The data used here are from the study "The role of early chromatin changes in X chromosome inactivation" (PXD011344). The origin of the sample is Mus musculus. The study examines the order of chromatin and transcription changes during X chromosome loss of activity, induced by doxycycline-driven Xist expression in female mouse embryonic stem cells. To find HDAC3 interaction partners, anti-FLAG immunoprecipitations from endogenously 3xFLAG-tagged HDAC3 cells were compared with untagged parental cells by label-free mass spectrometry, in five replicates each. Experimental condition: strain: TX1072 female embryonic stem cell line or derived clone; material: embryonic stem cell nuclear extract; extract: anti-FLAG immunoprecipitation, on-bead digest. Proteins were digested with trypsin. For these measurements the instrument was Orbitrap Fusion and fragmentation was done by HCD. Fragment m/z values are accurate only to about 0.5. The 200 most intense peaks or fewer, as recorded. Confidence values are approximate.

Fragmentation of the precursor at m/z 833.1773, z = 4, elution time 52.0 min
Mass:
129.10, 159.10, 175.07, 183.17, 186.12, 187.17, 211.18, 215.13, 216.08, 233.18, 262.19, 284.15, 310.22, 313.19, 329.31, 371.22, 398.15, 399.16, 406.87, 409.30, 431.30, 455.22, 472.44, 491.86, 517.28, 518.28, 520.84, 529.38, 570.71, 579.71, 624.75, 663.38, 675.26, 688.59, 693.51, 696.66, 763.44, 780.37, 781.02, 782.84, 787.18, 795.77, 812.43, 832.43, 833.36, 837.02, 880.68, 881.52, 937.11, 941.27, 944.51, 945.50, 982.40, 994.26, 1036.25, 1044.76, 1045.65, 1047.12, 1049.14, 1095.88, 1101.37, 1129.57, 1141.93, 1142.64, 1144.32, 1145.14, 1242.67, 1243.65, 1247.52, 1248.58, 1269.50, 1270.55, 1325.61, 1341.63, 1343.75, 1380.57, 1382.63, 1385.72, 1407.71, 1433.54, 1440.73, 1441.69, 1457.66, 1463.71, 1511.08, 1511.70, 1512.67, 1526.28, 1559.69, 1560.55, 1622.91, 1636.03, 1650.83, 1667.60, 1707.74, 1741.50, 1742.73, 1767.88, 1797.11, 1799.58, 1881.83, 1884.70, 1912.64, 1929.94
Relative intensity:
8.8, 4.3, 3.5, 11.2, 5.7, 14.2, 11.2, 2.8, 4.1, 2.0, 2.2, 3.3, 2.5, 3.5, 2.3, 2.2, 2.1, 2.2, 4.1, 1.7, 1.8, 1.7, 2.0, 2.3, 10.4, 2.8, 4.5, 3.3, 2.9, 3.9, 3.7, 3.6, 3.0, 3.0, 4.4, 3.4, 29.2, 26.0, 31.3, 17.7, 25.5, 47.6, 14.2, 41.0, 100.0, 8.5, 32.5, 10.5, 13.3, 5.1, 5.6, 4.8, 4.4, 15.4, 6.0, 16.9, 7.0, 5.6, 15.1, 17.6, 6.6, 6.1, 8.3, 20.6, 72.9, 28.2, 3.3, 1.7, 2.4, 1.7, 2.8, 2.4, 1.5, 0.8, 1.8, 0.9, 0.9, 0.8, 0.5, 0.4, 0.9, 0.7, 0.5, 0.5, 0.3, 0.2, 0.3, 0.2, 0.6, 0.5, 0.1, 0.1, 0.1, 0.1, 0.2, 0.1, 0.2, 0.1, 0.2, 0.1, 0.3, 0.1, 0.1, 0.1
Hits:
* GKPPDVSTEAFLTNLSIPSKQEESVENKER [98%]
PTMs: none; Formula: C143H233N39O52; Calculated monoisotopic mass: 3328.6787 Da; Mass error: +0.4 ppm; Explained intensity: 25%; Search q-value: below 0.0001; Source protein: PHD finger protein 3 (Phf3, B2RQG2); Taxon: Mus musculus; Order taken from the database: G1-K2, P3-A10, P18-S19, Q21-E22, S24-V25, E26-E29
Fragment annotation: 175.07 (y1) | 186.12 (b2) | 431.30 (y7 2+) | 491.86 (b10 2+) | 529.38 (y4-NH3) | 675.26 (y5) | 688.59 (y11 2+) | 780.37 (y13 2+) | 781.02 (b22 3+) | 837.02 (y14 2+) | 880.68 (y15 2+) | 937.11 (y16 2+) | 982.40 (b10) | 994.26 (y17 2+) | 1044.76 (y18 2+) | 1049.14 (y28 3+) | 1129.57 (b11) | 1242.67 (b12) | 1243.65 (b12 isotope) | 1247.52 (y10) | 1248.58 (y10 isotope) | 1343.75 (b13)